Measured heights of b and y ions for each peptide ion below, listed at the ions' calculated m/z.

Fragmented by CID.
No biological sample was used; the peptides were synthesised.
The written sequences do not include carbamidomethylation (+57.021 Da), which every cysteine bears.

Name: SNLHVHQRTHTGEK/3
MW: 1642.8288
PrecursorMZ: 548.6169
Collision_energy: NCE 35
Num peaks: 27
167.092 4 y3(2+)
202.082 14 b2
226.616 1 b4(2+)
286.145 1 y5(2+)
315.166 6 b3
333.177 1 y3
344.680 2 b6(2+)
408.709 1 b7(2+)
414.720 4 y7(2+)
434.225 7 y4
452.225 17 b4
478.749 20 y8(2+)
486.760 3 b8(2+)
537.284 75 b9(2+)
551.294 1 b5
571.283 2 y5
596.813 45 y10(2+)
605.813 12 b10(2+)
656.337 17 b11(2+)
665.342 100 y11(2+)
672.331 7 y6
688.353 3 b6
721.884 48 y12(2+)
749.369 69 b13(2+)
816.411 3 b7
828.432 1 y7
972.512 1 b8

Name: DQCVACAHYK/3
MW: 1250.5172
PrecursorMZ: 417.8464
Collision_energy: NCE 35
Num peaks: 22
147.113 10 y1
224.121 8 y3(2+)
244.093 15 b2
310.176 8 y2
375.174 27 y6(2+)
404.123 54 b3
447.235 13 y3
471.681 8 b8(2+)
503.192 26 b4
504.723 100 y8(2+)
518.272 16 y4
553.213 57 b9(2+)
568.752 12 y9(2+)
574.229 50 b5
678.303 5 y5
734.260 1 b6
749.340 7 y6
805.297 3 b7
848.408 1 y7
942.356 1 b8
1008.439 1 y8
1105.419 1 b9

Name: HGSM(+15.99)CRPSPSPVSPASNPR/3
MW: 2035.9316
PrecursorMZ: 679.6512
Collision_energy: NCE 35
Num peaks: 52
195.088 5 b2
237.127 1 y4(2+)
272.172 2 y2
282.120 2 b3
295.096 1 b5(2+)
321.172 4 y6(2+)
364.688 2 y7(2+)
373.147 3 b6(2+)
386.215 2 y3
414.222 1 y8(2+)
421.673 1 b7(2+)
429.155 2 b4
462.749 9 y9(2+)
465.189 4 b8(2+)
473.247 3 y4
506.265 1 y10(2+)
544.284 4 y5
554.791 5 y11(2+)
557.232 17 b10(2+)
589.186 3 b5
598.307 2 y12(2+)
605.758 3 b11(2+)
641.337 36 y6
646.833 16 y13(2+)
655.292 20 b12(2+)
698.808 11 b13(2+)
724.884 2 y14(2+)
728.369 27 y7
745.287 2 b6
747.335 1 b14(2+)
782.853 1 b15(2+)
804.899 6 y15(2+)
826.369 2 b16(2+)
827.437 4 y8
842.340 3 b7
878.417 14 y16(2+)
883.391 12 b17(2+)
921.933 64 y17(2+)
924.490 18 y9
929.372 2 b8
950.444 100 y18(2+)
1011.522 3 y10
1026.424 1 b9
1108.575 6 y11
1113.456 1 b10
1195.607 1 y12
1210.509 1 b11
1292.659 3 y13
1309.578 1 b12
1396.610 1 b13
1448.760 1 y14
1564.699 1 b15

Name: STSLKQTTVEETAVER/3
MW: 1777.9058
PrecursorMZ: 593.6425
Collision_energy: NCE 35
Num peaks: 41
175.119 4 y1
189.087 3 b2
202.119 1 y3(2+)
237.637 1 y4(2+)
259.153 3 b5(2+)
276.119 1 b3
288.161 3 y5(2+)
304.162 24 y2
323.182 1 b6(2+)
352.682 5 y6(2+)
389.203 3 b4
403.230 85 y3
417.204 17 y7(2+)
424.230 11 b8(2+)
466.738 14 y8(2+)
474.267 100 y4
517.262 13 y9(2+)
517.298 13 b5
538.285 55 b10(2+)
567.786 5 y10(2+)
575.315 85 y5
602.806 15 b11(2+)
631.815 5 y11(2+)
645.357 7 b6
653.330 62 b12(2+)
688.849 63 b13(2+)
695.862 7 y12(2+)
704.357 45 y6
738.383 35 b14(2+)
746.404 10 b7
752.404 5 y13(2+)
795.920 46 y14(2+)
802.904 21 b15(2+)
833.400 64 y7
846.444 3 y15(2+)
847.452 24 b8
932.468 11 y8
946.520 23 b9
1033.516 1 y9
1075.563 8 b10
1204.606 1 b11